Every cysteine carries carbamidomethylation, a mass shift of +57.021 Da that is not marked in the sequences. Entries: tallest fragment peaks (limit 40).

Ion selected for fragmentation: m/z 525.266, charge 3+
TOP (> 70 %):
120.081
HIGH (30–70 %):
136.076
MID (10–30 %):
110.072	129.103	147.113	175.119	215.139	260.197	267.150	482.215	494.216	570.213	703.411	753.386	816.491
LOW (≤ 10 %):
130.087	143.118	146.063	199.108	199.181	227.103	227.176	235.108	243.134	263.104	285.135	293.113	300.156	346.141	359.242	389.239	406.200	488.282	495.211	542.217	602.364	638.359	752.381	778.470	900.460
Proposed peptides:
1. HFN[-17.0265]GMPEYELLIK (possible)
Neutral mass: 1572.776 Da
Peaks accounted for: 110.072 -> imm. H, 120.081 -> imm. F, 129.103 -> y1-18, 130.087 -> y1-17, 136.076 -> imm. Y, 147.113 -> y1, 199.108 -> internal PE-28, 199.181 -> internal LL-28, 215.139 -> internal EL-28, 227.103 -> internal PE, 227.176 -> internal LL, 243.134 -> internal EL, 260.197 -> y2, 285.135 -> b2, 293.113 -> internal EY, 406.200 -> internal YEL, 542.217 -> a5, 570.213 -> b5, 778.470 -> y6

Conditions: Digestion was done with trypsin. Peptides were fragmented with HCD.